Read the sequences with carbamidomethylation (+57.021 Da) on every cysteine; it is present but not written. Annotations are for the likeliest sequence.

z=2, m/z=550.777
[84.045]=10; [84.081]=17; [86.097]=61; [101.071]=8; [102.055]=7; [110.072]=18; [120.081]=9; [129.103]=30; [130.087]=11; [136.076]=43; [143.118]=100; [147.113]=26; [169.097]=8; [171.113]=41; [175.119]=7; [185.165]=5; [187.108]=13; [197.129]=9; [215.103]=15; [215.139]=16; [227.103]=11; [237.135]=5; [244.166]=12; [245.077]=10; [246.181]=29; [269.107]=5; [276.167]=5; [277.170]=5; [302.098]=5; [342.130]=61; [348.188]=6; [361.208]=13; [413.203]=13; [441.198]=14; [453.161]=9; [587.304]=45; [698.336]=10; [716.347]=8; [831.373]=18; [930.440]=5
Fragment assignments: 147.11 -> y1 | 246.18 -> y2 | 361.21 -> y3 | 587.30 -> y5 | 716.35 -> y6 | 831.37 -> y7 | 930.44 -> y8 | 171.11 -> b2 | 129.10 -> y1-H2O | 130.09 -> y1-NH3 | 698.34 -> y6-H2O | 143.12 -> a2 | 187.11 -> internal VD-CO | 215.10 -> internal VD | 227.10 -> internal EP | 245.08 -> internal DE | 342.13 -> internal DEP | 441.20 -> internal VDEP | 84.05 -> imm. E-H2O | 84.08 -> imm. K-NH3 | 86.10 -> imm. L/I | 102.06 -> imm. E
Sequence: GLVDEPEDVK
Probability: 0.99
Mods: none | Monoisotopic mass: 1099.5397 Da | Bond coverage: 7 of 9 | Precursor neutral mass: 1099.539 Da | Residues the ladder does not order: G1-L2, P6-E7

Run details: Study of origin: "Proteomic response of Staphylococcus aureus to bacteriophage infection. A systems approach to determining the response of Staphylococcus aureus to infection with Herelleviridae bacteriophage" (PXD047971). The origin of the sample is Staphylococcus aureus. Sample conditions: strain: SA191REV (sequence type 239); material: cells; medium: LB. The digesting enzyme was trypsin. Tandem mass spectra were obtained on Q Exactive HF.